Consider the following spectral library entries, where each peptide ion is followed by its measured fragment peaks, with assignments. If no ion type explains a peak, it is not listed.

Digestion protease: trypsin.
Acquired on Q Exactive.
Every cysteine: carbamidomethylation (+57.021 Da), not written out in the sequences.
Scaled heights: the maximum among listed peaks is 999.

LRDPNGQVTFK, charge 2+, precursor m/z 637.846
120.081=999 (imm. F)
129.102=751 (y1-H2O)
130.087=481 (y1-NH3)
147.113=949 (y1)
253.163=168 (b2-NH3)
294.181=744 (y2)
382.688=202 (b7-NH3++)
385.221=573 (b3)
391.203=210 (b7++)
395.229=446 (y3)
596.315=107 (b5)
628.841=87 (precursor-H2O++)
629.331=298 (precursor-NH3++)
653.332=100 (b6)
753.398=90 (a7)
781.395=798 (b7)
852.464=574 (a8)
880.460=373 (b8)
890.473=252 (y8)
953.520=348 (a9)
963.503=366 (b9-H2O)
981.517=419 (b9)
1128.579=195 (b10)
Match probability: 99%

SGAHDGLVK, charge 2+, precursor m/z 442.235
110.071=539 (imm. H)
117.066=128 (a2)
129.102=928 (y1-H2O)
130.086=999 (y1-NH3)
145.061=369 (b2)
147.113=973 (y1)
246.180=207 (y2)
325.161=133 (a4)
326.179=183 (y6-NH3++)
334.690=541 (y6++)
353.154=203 (b4)
370.208=140 (y7++)
398.719=292 (y8++)
416.287=166 (y4)
423.199=157 (internal-HDGL)
433.228=249 (precursor-H2O++)
468.183=201 (b5)
525.204=350 (b6)
531.317=282 (y5)
610.294=501 (a7)
620.277=196 (b7-H2O)
638.288=880 (b7)
668.374=241 (y6)
737.354=134 (b8)
Match probability: 99%

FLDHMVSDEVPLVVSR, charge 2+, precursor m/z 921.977
110.072=417 (imm. H)
120.081=83 (imm. F)
175.119=205 (y1)
225.098=106 (internal-DH-CO)
233.167=71 (a2)
253.093=196 (internal-DH)
262.148=67 (y2)
269.106=99 (internal-HM)
361.219=63 (y3)
384.132=84 (internal-DHM)
485.250=328 (a4)
513.242=390 (b4)
616.290=88 (a5)
644.285=535 (b5)
670.430=389 (y6)
734.379=193 (y13++)
743.354=314 (b6)
769.505=155 (y7)
898.528=256 (y8)
913.472=83 (precursor-NH3++)
1013.562=103 (y9)
1100.596=999 (y10)
1173.530=91 (b10)
1199.667=895 (y11)
1330.711=575 (y12)
Match probability: 99%